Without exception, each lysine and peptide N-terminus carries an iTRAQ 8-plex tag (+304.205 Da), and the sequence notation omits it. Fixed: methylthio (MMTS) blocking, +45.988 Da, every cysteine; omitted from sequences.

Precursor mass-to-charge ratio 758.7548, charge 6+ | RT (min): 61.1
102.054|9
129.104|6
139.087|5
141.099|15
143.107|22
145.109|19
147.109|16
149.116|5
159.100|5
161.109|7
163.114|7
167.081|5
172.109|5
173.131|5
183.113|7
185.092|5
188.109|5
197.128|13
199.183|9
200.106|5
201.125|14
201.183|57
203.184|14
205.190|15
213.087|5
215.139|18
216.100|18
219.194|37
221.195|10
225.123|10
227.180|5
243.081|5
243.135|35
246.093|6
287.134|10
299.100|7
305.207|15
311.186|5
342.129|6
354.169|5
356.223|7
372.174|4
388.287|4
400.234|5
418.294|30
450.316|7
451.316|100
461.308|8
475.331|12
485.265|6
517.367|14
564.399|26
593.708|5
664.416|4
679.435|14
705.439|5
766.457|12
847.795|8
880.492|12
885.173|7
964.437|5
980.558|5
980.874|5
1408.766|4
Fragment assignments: y1 = 451.32, y2 = 564.40, y3 = 679.44, y4 = 766.46, y5 = 880.49, b1 = 418.29, b2 = 517.37, b3^2 = 475.33, b8^3 = 593.71, b10^3 = 664.42, b16^3 = 885.17, b19^3 = 980.56, int(SQA) = 287.13, int(PDE) = 342.13, int(ELE) = 372.17, immonium E = 102.05
Sequence: IVKPNGEKPDEFESGISQALLELEMNSDLK - 90%
Elemental formula: C173[13C]28H332N48[15N]4O63S | Theoretical neutral mass: 4546.4915 Da | Matched intensity: 35% | Bonds covered: 12 of 29 | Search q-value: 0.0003 | Protein match: Small ribosomal subunit protein eS7 (RPS7, P62081) | Residues: 8-37 | Species: Homo sapiens | Measured neutral mass: 4546.485 Da | Order taken from the database: P4-K8, P9-D10, E11-I16, S17-A19, L20-M25

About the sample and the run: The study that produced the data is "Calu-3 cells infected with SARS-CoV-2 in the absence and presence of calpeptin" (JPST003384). Species sampled: Homo sapiens. Sample details: strain: Calu-3; material: cells. Digestion of the proteins employed trypsin. MS used: TripleTOF 5600.